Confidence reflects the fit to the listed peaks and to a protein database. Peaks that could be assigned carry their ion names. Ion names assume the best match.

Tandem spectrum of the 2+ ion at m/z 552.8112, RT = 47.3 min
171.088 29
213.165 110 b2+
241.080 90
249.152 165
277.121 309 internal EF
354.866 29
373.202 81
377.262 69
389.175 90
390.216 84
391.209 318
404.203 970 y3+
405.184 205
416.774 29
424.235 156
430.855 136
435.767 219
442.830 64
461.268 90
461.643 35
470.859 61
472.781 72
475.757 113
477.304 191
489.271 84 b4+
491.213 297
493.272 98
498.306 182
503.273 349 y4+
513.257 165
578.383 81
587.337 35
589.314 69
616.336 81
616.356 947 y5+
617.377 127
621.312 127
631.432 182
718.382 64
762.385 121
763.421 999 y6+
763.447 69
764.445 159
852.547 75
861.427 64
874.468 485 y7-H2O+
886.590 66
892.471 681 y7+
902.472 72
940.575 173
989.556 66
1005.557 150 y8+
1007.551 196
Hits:
- VLEFLVC(+57.02)PK (confident, 99%)
Modified residues: carbamidomethylation on C7; Formula: C52H85N11O13S; Explained intensity: 51%; Bonds covered: 6 of 8; Measured neutral mass: 1103.608 Da

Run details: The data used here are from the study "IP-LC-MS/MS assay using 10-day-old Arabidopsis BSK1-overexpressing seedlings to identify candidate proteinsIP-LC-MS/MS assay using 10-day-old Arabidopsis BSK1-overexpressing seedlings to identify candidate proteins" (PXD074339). The sample is from Arabidopsis thaliana. Sample details: material: seedlings; time: 10 days; extract: anti-GFP immunoprecipitation. Proteins were proteolysed with trypsin. Instrument and fragmentation method: timsTOF Pro, CID.